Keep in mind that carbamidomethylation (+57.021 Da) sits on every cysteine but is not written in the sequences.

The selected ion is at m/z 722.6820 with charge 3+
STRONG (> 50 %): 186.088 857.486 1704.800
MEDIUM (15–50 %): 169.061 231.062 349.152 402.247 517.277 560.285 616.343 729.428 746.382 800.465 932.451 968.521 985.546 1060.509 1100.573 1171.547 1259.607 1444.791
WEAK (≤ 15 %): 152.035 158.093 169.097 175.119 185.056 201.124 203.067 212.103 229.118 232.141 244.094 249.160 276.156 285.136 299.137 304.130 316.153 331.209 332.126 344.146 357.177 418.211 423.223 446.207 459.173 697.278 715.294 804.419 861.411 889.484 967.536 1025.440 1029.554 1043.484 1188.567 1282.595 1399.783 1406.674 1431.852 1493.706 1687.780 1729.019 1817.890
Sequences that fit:
- GQYLPNSFAQQADSVHFEK [very strong, 99%]
Mods: none
Formula: C97H140N26O31
Precursor mass error: +2.9 ppm
Cleavages seen: 14 of 18
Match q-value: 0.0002
From protein: Cholesterol esterase (SRIMR7_12310, A0ABY3YXZ9)
Protein positions: 162-180
Taxon: Streptomyces rimosus
Measured neutral mass: 2165.024 Da
Order taken from the database: G1-Q2, P5-N6, S14-V15, E18-K19
Ion assignments: 158.093 is a2 | 169.061 is b2-NH3 | 186.088 is b2 | 276.156 is y2 | 299.137 is int(PNS) | 332.126 is b3-NH3 | 349.152 is b3 | 423.223 is y3 | 446.207 is int(PNSF) | 560.285 is y4 | 746.382 is y6 | 861.411 is y7 | 932.451 is y8 | 1043.484 is y9-NH3 | 1060.509 is y9 | 1171.547 is y10-NH3 | 1188.567 is y10 | 1259.607 is y11 | 1406.674 is y12 | 1493.706 is y13 | 1687.780 is y15-NH3 | 1704.800 is y15 | 1817.890 is y16

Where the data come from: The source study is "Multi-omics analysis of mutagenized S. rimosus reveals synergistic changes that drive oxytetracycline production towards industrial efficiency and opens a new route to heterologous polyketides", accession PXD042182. This sample is of Streptomyces rimosus subsp. rimosus origin. Conditions of this sample: material: cells. Proteolytic enzyme: trypsin. Mass spectrometer used: Q Exactive HF. The software merged each recognised isotope cluster into one peak at charge 1.